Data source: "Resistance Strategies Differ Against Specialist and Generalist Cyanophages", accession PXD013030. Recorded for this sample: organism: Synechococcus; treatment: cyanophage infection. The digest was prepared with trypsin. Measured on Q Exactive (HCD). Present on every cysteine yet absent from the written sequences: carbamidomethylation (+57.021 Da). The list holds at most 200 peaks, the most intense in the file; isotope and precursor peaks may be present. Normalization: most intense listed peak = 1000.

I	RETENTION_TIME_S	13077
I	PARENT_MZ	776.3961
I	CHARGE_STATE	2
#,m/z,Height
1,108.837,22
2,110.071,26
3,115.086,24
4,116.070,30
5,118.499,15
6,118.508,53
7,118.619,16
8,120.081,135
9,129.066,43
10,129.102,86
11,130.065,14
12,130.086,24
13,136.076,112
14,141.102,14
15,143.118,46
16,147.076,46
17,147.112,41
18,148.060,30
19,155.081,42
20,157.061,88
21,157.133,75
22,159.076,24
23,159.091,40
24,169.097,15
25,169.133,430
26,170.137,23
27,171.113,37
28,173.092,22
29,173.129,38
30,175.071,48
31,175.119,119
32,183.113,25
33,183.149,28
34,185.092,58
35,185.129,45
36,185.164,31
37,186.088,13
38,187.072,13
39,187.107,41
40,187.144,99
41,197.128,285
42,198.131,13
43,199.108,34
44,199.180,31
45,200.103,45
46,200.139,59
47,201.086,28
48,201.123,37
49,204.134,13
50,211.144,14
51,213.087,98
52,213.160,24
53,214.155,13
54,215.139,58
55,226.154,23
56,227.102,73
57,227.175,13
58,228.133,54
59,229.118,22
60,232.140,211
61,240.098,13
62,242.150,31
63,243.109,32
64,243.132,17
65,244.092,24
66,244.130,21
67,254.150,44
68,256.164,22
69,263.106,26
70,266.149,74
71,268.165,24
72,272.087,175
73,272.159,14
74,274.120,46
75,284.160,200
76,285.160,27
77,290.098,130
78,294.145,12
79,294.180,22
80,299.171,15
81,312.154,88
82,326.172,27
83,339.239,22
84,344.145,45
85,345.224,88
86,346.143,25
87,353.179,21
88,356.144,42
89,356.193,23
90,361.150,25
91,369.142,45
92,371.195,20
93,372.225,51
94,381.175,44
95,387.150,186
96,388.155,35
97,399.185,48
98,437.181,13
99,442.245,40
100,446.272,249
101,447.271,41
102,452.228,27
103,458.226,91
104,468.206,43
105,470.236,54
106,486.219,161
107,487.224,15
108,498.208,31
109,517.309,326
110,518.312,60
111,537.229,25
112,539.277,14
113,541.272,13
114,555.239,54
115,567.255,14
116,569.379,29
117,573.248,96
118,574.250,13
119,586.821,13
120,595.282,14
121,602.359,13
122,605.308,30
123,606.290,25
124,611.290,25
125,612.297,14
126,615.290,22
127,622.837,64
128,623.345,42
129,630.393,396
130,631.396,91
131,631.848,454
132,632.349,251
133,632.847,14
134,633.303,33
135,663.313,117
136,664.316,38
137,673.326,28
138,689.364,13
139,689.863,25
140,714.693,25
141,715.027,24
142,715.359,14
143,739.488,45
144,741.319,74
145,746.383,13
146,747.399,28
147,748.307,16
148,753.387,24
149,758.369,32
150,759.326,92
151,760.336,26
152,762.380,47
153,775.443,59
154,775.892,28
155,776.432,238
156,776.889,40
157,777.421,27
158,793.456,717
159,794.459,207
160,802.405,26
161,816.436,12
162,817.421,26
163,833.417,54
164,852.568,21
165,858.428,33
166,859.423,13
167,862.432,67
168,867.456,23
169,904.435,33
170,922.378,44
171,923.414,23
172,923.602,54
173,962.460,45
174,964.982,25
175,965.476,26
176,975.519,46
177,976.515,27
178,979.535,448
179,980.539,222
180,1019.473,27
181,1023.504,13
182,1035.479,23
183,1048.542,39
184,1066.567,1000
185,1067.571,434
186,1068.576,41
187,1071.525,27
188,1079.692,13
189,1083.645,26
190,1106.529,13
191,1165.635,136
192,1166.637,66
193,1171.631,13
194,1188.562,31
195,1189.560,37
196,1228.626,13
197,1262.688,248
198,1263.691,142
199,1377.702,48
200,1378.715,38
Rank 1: SSDPVSWYLATIGR (prob. 0.99)
Chemical formula: C70H106N18O22
Explained intensity: 71%
Neutral mass: 1550.778 Da
Order not shown by the fragments: none
Peak labels:
y1 175.119
y2 232.140
y3 345.224
y4 446.272
y5 517.309
y6 630.393
y7 793.456
y8 979.535
y9 1066.567
y10 1165.635
y11 1262.688
y11(2+) 631.848
y12 1377.702
y12(2+) 689.364
b2 175.071
b3 290.098
b4 387.150
b5 486.219
b6 573.248
b7 759.326
b9 1035.479
y11-H2O(2+) 622.837
b2-H2O 157.061
b3-H2O 272.087
b4-H2O 369.142
b5-H2O 468.206
b6-H2O 555.239
b7-H2O 741.319
b11-H2O 1189.560
a2 147.076
a5 458.226
internal-IG-CO 143.118
internal-AT-H2O 155.081
internal-LA-CO 157.133
internal-VS-H2O 169.097
internal-PV-CO 169.133
internal-IG 171.113
internal-AT 173.092
internal-DP-CO 185.092
internal-LA 185.129
internal-VS 187.107
internal-TI-CO 187.144
internal-PV 197.128
internal-DP 213.087
internal-TI 215.139
internal-TIG-H2O 254.150
internal-PVS-H2O 266.149
internal-TIG 272.159
internal-SW 274.120
internal-PVS 284.160
internal-DPV 312.154
internal-SDPV 399.185
internal-SWY 437.181
internal-PVSW 470.236
internal-PVSWY 633.303
internal-PVSWYL 746.383
imm(Y) 136.076
imm(W) 159.091
internal-PV-CO M+1 170.137
internal-PV M+1 198.131
b4 M+1 388.155
y4 M+1 447.271
b5 M+1 487.224
y5 M+1 518.312
b6 M+1 574.250
y6 M+1 631.396
y11(2+) M+1 632.349
y11(2+) M+2 632.847
b7 M+1 760.336
y7 M+1 794.459
y8 M+1 980.539
y9 M+1 1067.571
y9 M+2 1068.576
y10 M+1 1166.637
y11 M+1 1263.691
y12 M+1 1378.715